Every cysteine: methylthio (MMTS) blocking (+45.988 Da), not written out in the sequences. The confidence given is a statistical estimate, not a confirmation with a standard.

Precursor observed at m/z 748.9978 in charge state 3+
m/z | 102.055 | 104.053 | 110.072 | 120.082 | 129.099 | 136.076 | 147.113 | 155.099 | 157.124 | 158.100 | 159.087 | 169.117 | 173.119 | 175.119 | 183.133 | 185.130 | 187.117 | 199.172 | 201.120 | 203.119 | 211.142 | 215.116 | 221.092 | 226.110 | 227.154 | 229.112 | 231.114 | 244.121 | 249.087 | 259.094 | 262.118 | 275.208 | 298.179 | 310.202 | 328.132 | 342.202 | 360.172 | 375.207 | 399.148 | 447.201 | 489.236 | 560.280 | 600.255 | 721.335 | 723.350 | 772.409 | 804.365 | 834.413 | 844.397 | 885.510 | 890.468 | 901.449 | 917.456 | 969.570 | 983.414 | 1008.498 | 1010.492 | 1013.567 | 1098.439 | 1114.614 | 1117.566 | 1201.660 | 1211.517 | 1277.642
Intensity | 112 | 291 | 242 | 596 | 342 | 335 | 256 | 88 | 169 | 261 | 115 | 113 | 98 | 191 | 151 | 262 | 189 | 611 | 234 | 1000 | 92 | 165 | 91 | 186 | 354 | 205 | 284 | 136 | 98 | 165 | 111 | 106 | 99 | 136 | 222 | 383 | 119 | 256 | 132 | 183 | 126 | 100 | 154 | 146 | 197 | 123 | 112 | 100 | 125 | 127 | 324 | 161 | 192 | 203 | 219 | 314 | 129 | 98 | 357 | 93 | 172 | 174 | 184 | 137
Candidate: MVEEVFNNAIDCLSDEDKK (fairly confident)
Modified residues: only the fixed ones
Molecular formula: C93H149N23O35S3
Error: -1.5 ppm
Intensity explained: 29%
Backbone bonds with an ion: 8 of 18
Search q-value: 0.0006
Matched peaks:
- E immonium, 102.055
- M immonium, 104.053
- F immonium, 120.082
- y1, 147.113
- a2, 203.119
- b2, 231.114
- y2, 275.208
- int(FNNA), 447.201
- y6, 721.335
- y7, 834.413
- y8, 983.414
- y9, 1098.439
- y10, 1211.517
Looks chimeric with: LLDVLSGHEGPISSLSFNPMK, 3+, precursor 747.72. Ions: b3 342.202, y3 375.207, y6 723.350, y9 1010.492, y12 1277.642

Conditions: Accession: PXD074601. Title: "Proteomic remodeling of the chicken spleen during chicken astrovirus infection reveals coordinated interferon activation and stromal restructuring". The sample was sourced from Gallus gallus. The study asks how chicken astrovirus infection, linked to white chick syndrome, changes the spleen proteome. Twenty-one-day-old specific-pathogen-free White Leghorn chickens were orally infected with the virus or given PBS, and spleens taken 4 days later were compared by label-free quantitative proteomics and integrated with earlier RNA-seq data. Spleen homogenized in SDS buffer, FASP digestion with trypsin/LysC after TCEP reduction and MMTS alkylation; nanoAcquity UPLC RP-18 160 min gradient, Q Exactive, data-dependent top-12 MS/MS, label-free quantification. Proteins were subjected to digestion with trypsin. The instrument in this experiment was Q Exactive.